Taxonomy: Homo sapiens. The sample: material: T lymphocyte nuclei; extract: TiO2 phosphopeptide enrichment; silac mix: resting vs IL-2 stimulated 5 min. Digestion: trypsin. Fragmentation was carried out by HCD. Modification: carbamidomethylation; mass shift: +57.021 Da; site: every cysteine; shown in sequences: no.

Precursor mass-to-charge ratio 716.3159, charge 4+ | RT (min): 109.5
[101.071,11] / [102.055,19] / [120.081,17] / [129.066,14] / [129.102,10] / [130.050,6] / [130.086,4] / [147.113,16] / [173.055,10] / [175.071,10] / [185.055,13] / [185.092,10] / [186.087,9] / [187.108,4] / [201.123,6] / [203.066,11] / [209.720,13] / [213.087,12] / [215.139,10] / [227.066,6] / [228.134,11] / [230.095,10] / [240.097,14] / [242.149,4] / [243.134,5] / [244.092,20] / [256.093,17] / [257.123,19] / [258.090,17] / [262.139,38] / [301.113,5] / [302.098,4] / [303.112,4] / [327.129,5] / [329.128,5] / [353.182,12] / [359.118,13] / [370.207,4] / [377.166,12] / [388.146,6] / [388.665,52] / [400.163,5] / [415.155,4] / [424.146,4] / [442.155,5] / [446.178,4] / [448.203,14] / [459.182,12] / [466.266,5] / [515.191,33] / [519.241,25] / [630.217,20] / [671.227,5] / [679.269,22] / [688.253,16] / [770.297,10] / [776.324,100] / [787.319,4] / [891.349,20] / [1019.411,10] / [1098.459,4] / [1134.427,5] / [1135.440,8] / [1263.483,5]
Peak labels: 147.11 (y1 +K); 262.14 (y2 +D); 377.17 (y3 +D); 448.20 (y4 +A); 519.24 (y5 +A); 679.27 (y6 +C); 776.32 (y7 +P); 388.67 (y7^2); 891.35 (y8 +D); 446.18 (y8^2); 1019.41 (y10 +GA); 1134.43 (y11 +D); 1263.48 (y12 +E); 203.07 (b2 +DS); 388.15 (b4 +AN); 459.18 (b5 +A); 688.25 (b7 +ND); 787.32 (b8 +V); 129.10 (y1-18); 130.09 (y1-17); 185.06 (b2-18); 256.09 (b3-18); 442.16 (b5-17); 671.23 (b7-17); 770.30 (b8-17); 1098.46 (b11-18); 175.07 (a2); 129.07 (internal GA); 173.06 (internal DG); 185.09 (internal DP-28); 186.09 (internal AN); 201.12 (internal TV); 213.09 (internal DP); 215.14 (internal LE-28); 228.13 (internal VQ); 230.10 (internal PC-28); 242.15 (internal QL); 243.13 (internal LE); 244.09 (internal DGA); 257.12 (internal QQ); 258.09 (internal PC); 301.11 (internal AND); 302.10 (internal EDG); 303.11 (internal CAA); 329.13 (internal PCA); 359.12 (internal DGAD); 370.21 (internal QQL); 400.16 (internal PCAA); 415.16 (internal NAND); 515.19 (internal PCAAD); 630.22 (internal PCAADD); 101.07 (imm(Q)); 102.06 (imm(E)); 1135.44 (y11 isotope)
Possible peptides:
* DSANANDVETVQQLLEDGADPCAADDK with an M+1 precursor - 0.90
Mods: only the fixed ones; Intensity explained: 90%; Precursor neutral mass: 2861.234 Da (M+1 peak)